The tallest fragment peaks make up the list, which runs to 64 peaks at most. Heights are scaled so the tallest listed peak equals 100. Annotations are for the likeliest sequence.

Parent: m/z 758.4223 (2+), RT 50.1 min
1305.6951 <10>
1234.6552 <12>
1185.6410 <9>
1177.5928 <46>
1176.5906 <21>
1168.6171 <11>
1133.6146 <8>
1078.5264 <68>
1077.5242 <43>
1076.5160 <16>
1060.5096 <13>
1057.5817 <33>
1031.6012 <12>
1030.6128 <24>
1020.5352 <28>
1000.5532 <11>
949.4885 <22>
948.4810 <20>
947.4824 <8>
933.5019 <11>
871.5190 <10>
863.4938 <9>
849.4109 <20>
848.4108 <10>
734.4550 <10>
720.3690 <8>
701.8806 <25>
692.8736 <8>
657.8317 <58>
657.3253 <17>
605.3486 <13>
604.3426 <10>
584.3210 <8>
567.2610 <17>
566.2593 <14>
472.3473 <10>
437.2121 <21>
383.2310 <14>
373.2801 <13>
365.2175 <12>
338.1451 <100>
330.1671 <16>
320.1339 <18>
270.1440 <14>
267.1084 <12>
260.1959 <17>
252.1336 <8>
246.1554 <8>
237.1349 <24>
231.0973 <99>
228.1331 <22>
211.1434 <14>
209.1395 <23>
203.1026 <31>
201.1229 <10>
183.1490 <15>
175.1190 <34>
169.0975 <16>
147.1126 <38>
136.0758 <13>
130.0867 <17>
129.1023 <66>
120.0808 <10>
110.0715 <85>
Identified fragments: 129.1023 y(1)-18, 130.0867 y(1)-17, 147.1126 y(1), 183.1490 a(2), 211.1434 b(2), 260.1959 y(2), 365.2175 b(4)-18, 383.2310 b(4), 692.8736 y(14)-18(2+), 701.8806 y(14)(2+), 933.5019 y(9), 1020.5352 y(10), 1133.6146 y(11), 1234.6552 y(12), 1305.6951 y(13)
Putative peptide: IPATLSTGNTNSVLK, probability 0.99
Chemical formula: C65H114N18O23
Monoisotopic mass: 1514.8304 Da
Share of listed intensity explained: 20%
Bonds covered: 8 of 14
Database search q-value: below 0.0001
Protein: Zinc finger MYM-type protein 6 (ZMYM6, O95789)
Residues: 637-651
Neutral mass: 1514.830 Da
Order not shown by the fragments: T7-V13
Another precursor seems to contribute: TEVQGEDGQVVLIK, charge 2, m/z 757.91; its peaks: 231.0973 b(2), 330.1671 b(3), 373.2801 y(3), 472.3473 y(4), 871.5190 y(8), 1057.5817 y(10), 1185.6410 y(11)

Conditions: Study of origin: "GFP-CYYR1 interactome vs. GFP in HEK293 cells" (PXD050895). The origin of the sample is Homo sapiens. The protease used was trypsin. Fragment spectra were generated by HCD and measured on Q Exactive HF-X.